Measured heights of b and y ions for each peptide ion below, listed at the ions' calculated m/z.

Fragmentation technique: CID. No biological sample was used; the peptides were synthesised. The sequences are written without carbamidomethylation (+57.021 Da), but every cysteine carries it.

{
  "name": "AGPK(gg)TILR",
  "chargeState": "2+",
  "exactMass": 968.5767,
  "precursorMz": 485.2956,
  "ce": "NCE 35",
  "peaks": [[175.119, 0.03, "y1+"], [288.203, 0.04, "y2+"], [401.287, 0.03, "y3+"], [421.266, 1.00, "y6++"], [449.777, 0.18, "y7++"], [468.257, 0.09, "b4+"], [502.335, 0.10, "y4+"], [569.304, 0.01, "b5+"], [682.388, 0.02, "b6+"], [744.473, 0.02, "y5+"], [795.472, 0.05, "b7+"], [841.525, 0.02, "y6+"]]
}

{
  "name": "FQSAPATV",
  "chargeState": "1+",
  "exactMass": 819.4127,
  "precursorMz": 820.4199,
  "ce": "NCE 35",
  "peaks": [[276.134, 0.02, "b2+"], [387.224, 1.00, "y4+"], [434.203, 0.06, "b4+"], [458.261, 0.10, "y5+"], [545.293, 0.20, "y6+"], [602.293, 0.11, "b6+"], [703.341, 0.30, "b7+"]]
}

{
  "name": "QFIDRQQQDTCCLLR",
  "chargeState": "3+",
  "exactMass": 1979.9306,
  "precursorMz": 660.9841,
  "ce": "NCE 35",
  "peaks": [[276.134, 0.05, "b2+"], [281.163, 0.02, "y4++"], [288.203, 0.09, "y2+"], [361.178, 0.05, "y5++"], [389.218, 0.04, "b3+"], [394.706, 0.04, "b6++"], [401.287, 0.08, "y3+"], [411.702, 0.05, "y6++"], [458.735, 0.04, "b7++"], [469.215, 0.05, "y7++"], [504.245, 0.02, "b4+"], [522.765, 0.04, "b8++"], [533.244, 0.12, "y8++"], [561.318, 0.21, "y4+"], [580.278, 0.08, "b9++"], [597.274, 0.11, "y9++"], [630.802, 0.05, "b10++"], [710.817, 0.02, "b11++"], [721.348, 0.31, "y5+"], [739.354, 0.44, "y11++"], [788.405, 0.10, "b6+"], [790.833, 0.01, "b12++"], [796.867, 0.55, "y12++"], [822.396, 0.42, "y6+"], [847.375, 0.03, "b13++"], [853.409, 1.00, "y13++"], [903.917, 0.06, "b14++"], [916.464, 0.02, "b7+"], [926.943, 0.03, "y14++"], [937.423, 0.37, "y7+"], [1065.482, 0.13, "y8+"], [1193.540, 0.02, "y9+"]]
}

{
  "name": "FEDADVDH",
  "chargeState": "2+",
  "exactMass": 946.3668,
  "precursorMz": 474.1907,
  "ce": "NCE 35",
  "peaks": [[156.077, 0.02, "y1+"], [271.104, 0.02, "y2+"], [277.118, 0.41, "b2+"], [278.622, 0.04, "y5++"], [370.172, 0.05, "y3+"], [392.145, 0.09, "b3+"], [400.656, 0.01, "y7++"], [463.182, 0.09, "b4+"], [485.199, 0.07, "y4+"], [556.236, 0.21, "y5+"], [578.209, 0.04, "b5+"], [671.263, 1.00, "y6+"], [677.278, 0.01, "b6+"], [792.305, 0.03, "b7+"], [800.306, 0.06, "y7+"]]
}

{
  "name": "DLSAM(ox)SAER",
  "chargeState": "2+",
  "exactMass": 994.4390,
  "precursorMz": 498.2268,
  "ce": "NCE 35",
  "peaks": [[175.119, 0.07, "y1+"], [229.118, 0.21, "b2+"], [304.162, 0.10, "y2+"], [305.137, 0.05, "y5++"], [316.150, 0.10, "b3+"], [340.655, 0.03, "y6++"], [375.199, 0.14, "y3+"], [384.171, 0.34, "y7++"], [387.187, 0.04, "b4+"], [440.713, 0.30, "y8++"], [462.231, 0.34, "y4+"], [534.223, 0.10, "b5+"], [609.266, 0.45, "y5+"], [621.255, 0.03, "b6+"], [680.303, 0.29, "y6+"], [692.292, 0.03, "b7+"], [767.335, 1.00, "y7+"], [821.335, 0.06, "b8+"]]
}

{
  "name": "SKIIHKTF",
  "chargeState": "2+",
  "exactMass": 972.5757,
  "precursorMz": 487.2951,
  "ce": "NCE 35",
  "peaks": [[166.086, 0.14, "y1+"], [216.134, 0.62, "b2+"], [221.655, 0.10, "b4++"], [266.648, 0.14, "y4++"], [267.134, 0.48, "y2+"], [329.218, 0.48, "b3+"], [354.232, 0.24, "b6++"], [379.732, 0.19, "y6++"], [395.229, 0.76, "y3+"], [404.756, 1.00, "b7++"], [442.302, 0.52, "b4+"], [443.779, 0.19, "y7++"], [532.288, 0.57, "y4+"], [579.361, 0.38, "b5+"], [645.372, 0.81, "y5+"], [707.456, 0.57, "b6+"], [758.456, 0.90, "y6+"]]
}

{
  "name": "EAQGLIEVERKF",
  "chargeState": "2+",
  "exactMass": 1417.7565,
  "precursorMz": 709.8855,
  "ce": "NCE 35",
  "peaks": [[294.181, 0.05, "y2+"], [329.146, 0.12, "b3+"], [386.167, 1.00, "b4+"], [450.282, 0.39, "y3+"], [460.764, 0.04, "y7++"], [499.251, 0.51, "b5+"], [517.306, 0.03, "y8++"], [545.816, 0.13, "y9++"], [563.299, 0.05, "b10++"], [579.325, 0.27, "y4+"], [609.846, 0.15, "y10++"], [612.335, 0.25, "b6+"], [627.346, 0.08, "b11++"], [645.364, 0.28, "y11++"], [678.393, 0.41, "y5+"], [741.378, 0.12, "b7+"], [807.436, 0.67, "y6+"], [840.446, 0.07, "b8+"], [920.520, 0.64, "y7+"], [969.489, 0.01, "b9+"], [1033.604, 0.12, "y8+"], [1090.625, 0.28, "y9+"], [1125.590, 0.16, "b10+"], [1218.684, 0.02, "y10+"], [1253.685, 0.03, "b11+"]]
}

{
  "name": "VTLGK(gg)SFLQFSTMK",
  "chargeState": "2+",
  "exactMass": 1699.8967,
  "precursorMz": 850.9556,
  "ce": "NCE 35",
  "peaks": [[278.153, 0.03, "y2+"], [371.229, 0.02, "b4+"], [379.201, 0.08, "y3+"], [466.233, 0.19, "y4+"], [501.260, 0.02, "y8++"], [544.809, 0.01, "b9++"], [613.301, 0.53, "y5+"], [665.845, 0.11, "y10++"], [694.356, 0.33, "y11++"], [700.399, 0.12, "b6+"], [712.383, 0.02, "b12++"], [741.360, 0.32, "y6+"], [750.898, 0.79, "y12++"], [777.903, 0.07, "b13++"], [801.421, 0.19, "y13++"], [854.444, 0.03, "y7+"], [960.551, 0.17, "b8+"], [1001.512, 0.27, "y8+"], [1088.544, 1.00, "y9+"], [1235.678, 0.16, "b10+"], [1322.710, 0.06, "b11+"], [1330.682, 0.08, "y10+"], [1387.704, 0.19, "y11+"], [1423.758, 0.02, "b12+"], [1500.788, 0.03, "y12+"], [1554.798, 0.06, "b13+"]]
}

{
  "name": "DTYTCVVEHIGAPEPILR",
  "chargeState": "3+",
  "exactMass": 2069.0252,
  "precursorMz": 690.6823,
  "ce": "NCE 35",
  "peaks": [[201.147, 0.01, "y3++"], [217.082, 0.02, "b2+"], [288.203, 0.02, "y2+"], [362.721, 0.59, "y6++"], [380.145, 0.01, "b3+"], [398.240, 0.09, "y7++"], [401.287, 0.02, "y3+"], [481.193, 0.05, "b4+"], [483.293, 0.03, "y9++"], [498.340, 0.30, "y4+"], [551.822, 0.06, "y10++"], [553.235, 0.14, "b9++"], [609.777, 0.07, "b10++"], [616.343, 0.17, "y11++"], [627.382, 0.06, "y5+"], [638.287, 0.51, "b11++"], [641.224, 0.05, "b5+"], [665.878, 0.21, "y12++"], [673.806, 0.66, "b12++"], [715.412, 0.06, "y13++"], [722.332, 0.04, "b13++"], [724.435, 1.00, "y6+"], [740.292, 0.05, "b6+"], [786.854, 0.09, "b14++"], [795.472, 0.36, "y7+"], [835.380, 0.04, "b15++"], [839.360, 0.07, "b7+"], [845.951, 0.37, "y15++"], [852.494, 0.22, "y8+"], [891.922, 0.03, "b16++"], [927.483, 0.30, "y16++"], [948.464, 0.05, "b17++"], [965.578, 0.03, "y9+"], [968.403, 0.03, "b8+"], [978.006, 0.05, "y17++"], [1105.462, 0.05, "b9+"], [1275.567, 0.05, "b11+"], [1346.604, 0.22, "b12+"]]
}